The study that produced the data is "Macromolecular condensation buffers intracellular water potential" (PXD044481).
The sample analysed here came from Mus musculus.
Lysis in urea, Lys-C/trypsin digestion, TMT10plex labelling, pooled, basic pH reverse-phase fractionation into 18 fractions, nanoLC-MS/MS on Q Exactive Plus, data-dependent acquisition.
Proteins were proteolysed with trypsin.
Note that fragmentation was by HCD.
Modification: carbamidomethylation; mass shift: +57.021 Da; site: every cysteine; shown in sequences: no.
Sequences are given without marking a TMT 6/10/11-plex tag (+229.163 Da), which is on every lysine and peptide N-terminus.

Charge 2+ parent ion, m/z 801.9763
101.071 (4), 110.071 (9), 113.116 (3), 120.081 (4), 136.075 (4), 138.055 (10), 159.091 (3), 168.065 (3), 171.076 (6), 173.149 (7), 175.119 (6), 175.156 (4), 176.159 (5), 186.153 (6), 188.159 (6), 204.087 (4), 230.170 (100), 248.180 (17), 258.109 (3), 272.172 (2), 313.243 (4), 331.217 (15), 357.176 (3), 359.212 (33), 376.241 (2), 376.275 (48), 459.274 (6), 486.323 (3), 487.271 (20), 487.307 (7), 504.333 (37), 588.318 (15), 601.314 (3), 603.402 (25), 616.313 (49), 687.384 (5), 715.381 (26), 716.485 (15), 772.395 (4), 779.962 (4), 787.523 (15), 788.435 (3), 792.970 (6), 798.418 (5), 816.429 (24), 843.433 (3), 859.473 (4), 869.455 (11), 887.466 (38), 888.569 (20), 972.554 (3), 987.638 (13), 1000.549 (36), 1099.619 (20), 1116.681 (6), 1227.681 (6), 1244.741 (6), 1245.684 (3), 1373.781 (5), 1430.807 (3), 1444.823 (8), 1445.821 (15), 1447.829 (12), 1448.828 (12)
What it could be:
* EQEVTALVQK (prob. 0.99)
Mods: only the fixed ones | Molecular formula: C65[13C]8H125N15[15N]2O22 | Calculated mass: 1601.9394 Da | Error: -0.9 ppm | Matched intensity: 78% | Measured neutral mass: 1601.938 Da | Residues the ladder does not order: none
Marked peaks: 101.071 = immonium Q, 230.170 = tag ion, 258.109 = internal QE, 331.217 = a1, 357.176 = internal QEV, 359.212 = b1, 376.275 = y1, 459.274 = a2, 486.323 = y2-H2O, 487.271 = b2, 487.307 = y2-NH3, 504.333 = y2, 588.318 = a3, 603.402 = y3, 616.313 = b3, 687.384 = a4, 715.381 = b4, 716.485 = y4, 787.523 = y5, 788.435 = a5, 792.970 = prec-H2O++, 798.418 = b5-H2O, 816.429 = b5, 859.473 = a6, 869.455 = b6-H2O, 887.466 = b6, 888.569 = y6, 972.554 = a7, 987.638 = y7, 1000.549 = b7, 1099.619 = b8, 1116.681 = y8, 1227.681 = b9, 1244.741 = y9